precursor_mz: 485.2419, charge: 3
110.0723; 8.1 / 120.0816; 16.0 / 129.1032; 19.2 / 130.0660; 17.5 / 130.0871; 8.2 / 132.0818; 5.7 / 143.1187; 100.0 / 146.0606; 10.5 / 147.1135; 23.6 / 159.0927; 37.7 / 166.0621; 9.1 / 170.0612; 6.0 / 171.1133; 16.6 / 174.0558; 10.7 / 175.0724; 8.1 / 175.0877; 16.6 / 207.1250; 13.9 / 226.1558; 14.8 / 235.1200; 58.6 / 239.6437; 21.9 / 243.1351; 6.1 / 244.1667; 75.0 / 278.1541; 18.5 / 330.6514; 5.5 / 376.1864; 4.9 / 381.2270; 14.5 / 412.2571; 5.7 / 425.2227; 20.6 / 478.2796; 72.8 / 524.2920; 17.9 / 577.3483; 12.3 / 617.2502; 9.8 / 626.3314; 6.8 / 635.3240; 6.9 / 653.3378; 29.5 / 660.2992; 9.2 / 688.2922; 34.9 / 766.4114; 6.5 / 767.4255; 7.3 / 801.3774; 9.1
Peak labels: y1 at 147.1135; y2 at 278.1541; y3 at 425.2227; y4 at 524.2920; y5 at 653.3378; y10(2+) at 626.3314; b5 at 617.2502; b6 at 688.2922; b7 at 801.3774; y1-18 at 129.1032; y1-17 at 130.0871; y5-18 at 635.3240; a2 at 175.0724; a6 at 660.2992; internal-EVF at 376.1864; imm(F) at 120.0816
Possible sequences:
1. DSEREAIEVFMK [99%]
Mods: none | Precursor error: +8.2 ppm | Matched intensity: 31% | Bonds covered: 8 of 11 | Species: Homo sapiens | Order not shown by the fragments: D1-S2, E3-E5

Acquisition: Sample: Homo sapiens. Proteins were cut into peptides with trypsin. Fragmented using HCD.